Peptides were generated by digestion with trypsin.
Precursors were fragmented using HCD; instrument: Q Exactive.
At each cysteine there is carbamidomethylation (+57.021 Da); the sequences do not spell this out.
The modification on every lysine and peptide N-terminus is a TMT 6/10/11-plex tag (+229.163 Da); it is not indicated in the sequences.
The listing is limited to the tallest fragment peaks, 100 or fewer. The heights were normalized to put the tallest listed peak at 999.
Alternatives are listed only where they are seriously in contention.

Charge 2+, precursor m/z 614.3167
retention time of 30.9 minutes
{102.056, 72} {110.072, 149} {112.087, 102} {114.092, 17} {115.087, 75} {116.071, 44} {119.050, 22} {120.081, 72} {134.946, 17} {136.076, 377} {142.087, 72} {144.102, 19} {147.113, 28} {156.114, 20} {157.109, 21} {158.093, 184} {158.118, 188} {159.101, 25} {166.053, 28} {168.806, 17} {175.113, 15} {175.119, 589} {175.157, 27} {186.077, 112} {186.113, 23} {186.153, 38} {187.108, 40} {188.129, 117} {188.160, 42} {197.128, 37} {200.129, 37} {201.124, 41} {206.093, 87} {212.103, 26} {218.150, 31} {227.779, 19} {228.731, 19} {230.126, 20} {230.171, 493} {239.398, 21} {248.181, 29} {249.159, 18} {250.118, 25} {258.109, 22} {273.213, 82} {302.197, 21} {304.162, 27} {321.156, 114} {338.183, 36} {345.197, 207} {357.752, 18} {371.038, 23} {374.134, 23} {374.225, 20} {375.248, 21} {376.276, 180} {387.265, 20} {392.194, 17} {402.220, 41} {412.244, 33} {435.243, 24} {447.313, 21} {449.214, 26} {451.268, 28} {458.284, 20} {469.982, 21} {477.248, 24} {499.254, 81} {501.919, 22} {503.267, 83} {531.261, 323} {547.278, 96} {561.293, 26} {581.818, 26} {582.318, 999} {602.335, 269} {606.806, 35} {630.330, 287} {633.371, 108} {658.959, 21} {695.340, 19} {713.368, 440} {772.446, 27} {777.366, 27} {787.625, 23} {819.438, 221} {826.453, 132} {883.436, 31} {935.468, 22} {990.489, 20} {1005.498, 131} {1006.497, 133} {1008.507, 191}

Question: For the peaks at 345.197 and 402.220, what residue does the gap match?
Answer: The gap equals 57.023 and corresponds to glycine (G), which has a residue mass of 57.021.

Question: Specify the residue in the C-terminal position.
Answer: Arginine, written R.

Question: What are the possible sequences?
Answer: DGEVM[+15.9949]LYR
Certainty: 99%

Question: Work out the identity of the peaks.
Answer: imm E (102.056), imm R-NH3 (112.087), imm Y (136.076), y1-H2O (157.109), y1-NH3 (158.093), y1 (175.119), tag ion (230.171), y2-NH3 (321.156), y2 (338.183), b1 (345.197), a2 (374.225), b2 (402.220), y3 (451.268), a3 (503.267), b3 (531.261), p-CH4SO(2+) (582.318), a4 (602.335), b4 (630.330), y5-CH4SO (633.371), b5-CH4SO (713.368), b5 (777.366), y7-CH4SO (819.438), b6-CH4SO (826.453), y7 (883.436)

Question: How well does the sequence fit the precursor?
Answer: The calculated m/z equals 614.3157; accordingly, the error equals +1.7 ppm.

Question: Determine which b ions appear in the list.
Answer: b1, b2, b3, b4 and b5.